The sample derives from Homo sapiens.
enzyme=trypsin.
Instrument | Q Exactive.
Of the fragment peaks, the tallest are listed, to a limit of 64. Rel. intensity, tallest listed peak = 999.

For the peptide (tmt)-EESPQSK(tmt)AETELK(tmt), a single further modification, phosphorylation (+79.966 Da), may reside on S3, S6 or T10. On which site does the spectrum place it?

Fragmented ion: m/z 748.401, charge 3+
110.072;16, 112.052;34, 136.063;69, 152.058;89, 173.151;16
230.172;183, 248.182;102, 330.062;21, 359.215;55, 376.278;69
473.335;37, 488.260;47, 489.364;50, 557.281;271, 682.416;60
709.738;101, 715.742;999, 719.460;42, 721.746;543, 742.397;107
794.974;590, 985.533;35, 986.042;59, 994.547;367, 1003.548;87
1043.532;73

Compatible with y8++ at 682.416 and y10++ at 794.974: S3. Not compatible: S6. The assignment to S3 agrees with y8++ at 682.416, y4 at 719.460 and y10++ at 794.974, while the assignment to T10 does not. So it is S3: (tmt)-EES(ph)PQSK(tmt)AETELK(tmt).

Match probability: 0.99
Peak annotations: y1 at 376.28; y2 at 489.36; y4 at 719.46; y8++ at 682.42; y10++ at 794.97; b1 at 359.22; b2 at 488.26; b3-H3PO4 at 557.28; p-H3PO4+++ at 715.74; p-H2O+++ at 742.40; tag ion at 230.17